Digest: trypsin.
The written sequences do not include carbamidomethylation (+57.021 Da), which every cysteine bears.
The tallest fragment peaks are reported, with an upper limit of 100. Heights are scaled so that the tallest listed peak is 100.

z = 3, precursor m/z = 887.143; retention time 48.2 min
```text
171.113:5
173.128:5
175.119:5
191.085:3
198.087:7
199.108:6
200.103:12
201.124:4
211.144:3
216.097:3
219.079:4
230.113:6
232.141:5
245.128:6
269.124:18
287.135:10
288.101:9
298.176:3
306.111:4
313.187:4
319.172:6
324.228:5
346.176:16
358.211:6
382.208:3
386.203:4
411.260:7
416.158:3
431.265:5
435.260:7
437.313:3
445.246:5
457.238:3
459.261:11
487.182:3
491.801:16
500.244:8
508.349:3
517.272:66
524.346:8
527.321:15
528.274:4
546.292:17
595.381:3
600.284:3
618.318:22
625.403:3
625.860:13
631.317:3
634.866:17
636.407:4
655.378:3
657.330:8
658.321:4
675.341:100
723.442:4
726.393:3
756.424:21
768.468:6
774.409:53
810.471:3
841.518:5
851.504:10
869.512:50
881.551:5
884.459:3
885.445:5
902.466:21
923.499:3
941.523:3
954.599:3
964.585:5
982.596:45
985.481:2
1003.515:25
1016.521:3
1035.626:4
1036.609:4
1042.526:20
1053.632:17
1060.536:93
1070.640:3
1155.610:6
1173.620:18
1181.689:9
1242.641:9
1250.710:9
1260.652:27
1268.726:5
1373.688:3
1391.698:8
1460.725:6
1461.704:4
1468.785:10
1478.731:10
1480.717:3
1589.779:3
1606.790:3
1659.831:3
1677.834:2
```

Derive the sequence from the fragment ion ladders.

The precursor is at m/z 887.143, its charge is 3+, and its neutral mass is 2658.407 Da.

y series, read from the C-terminus, beginning at water plus a proton (19.018):
y1 175.119: +156.101 = R
y2 232.141: +57.022 = G
y3 319.172: +87.031 = S
y5 517.272: +198.100 = a mass that would fit P + T
y6 618.318: +101.046 = T
y7 675.341: +57.023 = G
y8 774.409: +99.068 = V
y9 902.466: +128.057 = Q
y10 1003.515: +101.049 = T
y11 1060.536: +57.021 = G
y12 1173.620: +113.084 = L/I
y13 1260.652: +87.032 = S
y14 1391.698: +131.046 = M
y15 1478.731: +87.033 = S
y16 1606.790: +128.059 = Q
y17 1677.834: +71.044 = A
From the last y ion to the intact peptide (MH+): 981.58 = a stretch that the mass alone does not identify

b fragments, read from the N-terminus, starting with one proton (1.007):
b2 199.108: +198.101 = a mass that would fit P + T
b3 346.176: +147.068 = F
b4 459.261: +113.085 = L/I
b5 546.292: +87.031 = S
b7 756.424: +210.132 = a mass that would fit L/I + P
b8 869.512: +113.088 = L/I
b9 982.596: +113.084 = L/I
b10 1053.632: +71.036 = A
b11 1181.689: +128.057 = Q
b12 1268.726: +87.037 = S

These steps get as far as (198.101 Da)FLS(210.132 Da)LLAQSMSLGTQVGT(198.100 Da)SGR, leaving the gaps open. L is written for L/I.

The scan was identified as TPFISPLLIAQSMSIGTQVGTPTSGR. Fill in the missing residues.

198.101: TP, 198.100 by calculation
210.132: PL, 210.137 by calculation
198.100: PT, 198.100 by calculation
The peptide's calculated mass is 2658.405 Da.

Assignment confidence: 0.98
Interpreted peaks:
a2 171.113
internal IS-CO 173.128
y1 175.119
internal SM-CO 191.085
internal QS-H2O 198.087
b2 199.108
internal AQ 200.103
internal IS 201.124
internal PL 211.144
internal QS 216.097
internal SM 219.079
internal TQ 230.113
y2 232.141
internal PF 245.128
internal AQS-H2O 269.124
internal AQS 287.135
internal SMS-H2O 288.101
internal ISP 298.176
internal SMS 306.111
internal IAQ 313.187
y3 319.172
internal PLL 324.228
b3 346.176
internal PFI 358.211
internal GTQV 386.203
internal ISPL 411.260
a4 431.265
internal PLLI 437.313
internal PFIS 445.246
b4 459.261
y5-NH3 500.244
internal PLLIA 508.349
y5 517.272
b5 546.292
y6 618.318
internal PLLIAQ 636.407
internal PFISPL 655.378
y7-H2O 657.330
y7-NH3 658.321
y7 675.341
b7 756.424
y8 774.409
a8 841.518
b8-H2O 851.504
b8 869.512
y9-H2O 884.459
y9-NH3 885.445
y9 902.466
a9 954.599
b9-H2O 964.585
b9 982.596
y10 1003.515
b10-H2O 1035.626
y11-H2O 1042.526
b10 1053.632
y11 1060.536
y12-H2O 1155.610
y12 1173.620
b11 1181.689
y13-H2O 1242.641
b12-H2O 1250.710
y13 1260.652
b12 1268.726
y14-H2O 1373.688
y14 1391.698
y15-H2O 1460.725
y15-NH3 1461.704
b14-H2O 1468.785
y15 1478.731
y16 1606.790
y17 1677.834